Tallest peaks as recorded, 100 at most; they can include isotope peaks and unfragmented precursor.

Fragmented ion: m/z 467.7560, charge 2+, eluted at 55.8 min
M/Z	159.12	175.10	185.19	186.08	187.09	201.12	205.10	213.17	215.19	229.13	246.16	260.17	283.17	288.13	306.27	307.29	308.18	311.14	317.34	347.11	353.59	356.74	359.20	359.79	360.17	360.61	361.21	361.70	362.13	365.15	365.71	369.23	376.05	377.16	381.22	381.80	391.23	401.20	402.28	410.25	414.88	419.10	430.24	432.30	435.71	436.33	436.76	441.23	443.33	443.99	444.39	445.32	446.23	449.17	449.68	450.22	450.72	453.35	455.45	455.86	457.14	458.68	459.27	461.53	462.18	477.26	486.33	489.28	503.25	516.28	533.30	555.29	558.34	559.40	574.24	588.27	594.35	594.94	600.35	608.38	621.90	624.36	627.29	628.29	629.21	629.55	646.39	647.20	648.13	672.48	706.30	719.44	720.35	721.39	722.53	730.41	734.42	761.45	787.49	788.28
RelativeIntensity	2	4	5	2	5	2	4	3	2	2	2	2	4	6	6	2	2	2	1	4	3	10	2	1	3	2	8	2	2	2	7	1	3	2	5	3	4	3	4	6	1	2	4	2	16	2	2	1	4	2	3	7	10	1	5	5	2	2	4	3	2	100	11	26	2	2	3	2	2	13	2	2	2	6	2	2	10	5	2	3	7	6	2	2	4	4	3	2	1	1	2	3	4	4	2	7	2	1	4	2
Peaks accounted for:
ion	m/z
y1 +R	175.10
y3 +NL	402.28
y4 +N	516.28
y6 +TL	730.41
y7 +G	787.49
b2 +FG	205.10
y6-18^2+	356.74
b2-18	187.09
b4-18	401.20
precursor-18^2+	458.68
Matches:
1. FGTLNNLR (0.99)
Theoretical neutral mass: 933.5032 Da | Matched intensity: 33% | Cleavages seen: 5 of 7 | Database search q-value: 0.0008 | Species: Prymnesium parvum | Observed mass: 933.497 Da

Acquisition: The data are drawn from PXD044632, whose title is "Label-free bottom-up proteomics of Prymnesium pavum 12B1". Source species: Prymnesium parvum. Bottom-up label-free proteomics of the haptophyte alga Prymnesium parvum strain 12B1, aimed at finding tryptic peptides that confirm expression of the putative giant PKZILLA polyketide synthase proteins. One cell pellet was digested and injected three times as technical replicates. Sample details: strain: 12B1; material: lyophilized cell pellet; extract: tryptic peptides (urea/SDS lysate). Proteins were cut into peptides with trypsin. Spectra were acquired by CID fragmentation; the instrument was Orbitrap Fusion. Fragment masses are of low resolution, good to about 0.5 m/z.